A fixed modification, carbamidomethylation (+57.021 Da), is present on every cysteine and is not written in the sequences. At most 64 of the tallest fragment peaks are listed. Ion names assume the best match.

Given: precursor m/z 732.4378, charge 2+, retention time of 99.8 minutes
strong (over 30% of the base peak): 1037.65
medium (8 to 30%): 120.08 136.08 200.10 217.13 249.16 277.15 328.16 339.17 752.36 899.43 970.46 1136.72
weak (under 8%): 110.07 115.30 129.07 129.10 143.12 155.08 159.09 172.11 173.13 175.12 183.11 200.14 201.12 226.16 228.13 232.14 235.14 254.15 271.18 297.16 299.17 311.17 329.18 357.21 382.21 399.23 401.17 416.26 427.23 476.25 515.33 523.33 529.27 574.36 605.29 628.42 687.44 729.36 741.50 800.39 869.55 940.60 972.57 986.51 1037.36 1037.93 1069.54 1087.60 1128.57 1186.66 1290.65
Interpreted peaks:
ion	m/z
y1 +R	175.12
y4 +GAL	416.26
y5 +V	515.33
y6 +L	628.42
y7 +L	741.50
y9 +AQ	940.60
y10 +P	1037.65
y11 +V	1136.72
b2 +GA	129.07
b3 +A	200.10
b4 +Q	328.16
b5 +V	427.23
y2-NH3	271.18
y4-NH3	399.23
a3	172.11
QV-CO internal	200.14
QV internal	228.13
PAQ internal	297.16
AQV internal	299.17
PAQLL internal	523.33
ID: GAAQVPAQLLVGALR, 0.99
PTMs: none
Calculated mass: 1462.8620 Da
Precursor mass error: -0.6 ppm
Matched intensity: 43%
Backbone bonds with an ion: 10 of 14
Protein: Monocyte differentiation antigen CD14 (CD14, P08571)
Protein positions: 97-111
Specificity: one end was not made by the enzyme

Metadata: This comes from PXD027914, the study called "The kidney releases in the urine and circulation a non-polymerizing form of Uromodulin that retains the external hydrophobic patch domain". Species: Homo sapiens. Digested with trypsin. Spectra were acquired by HCD fragmentation.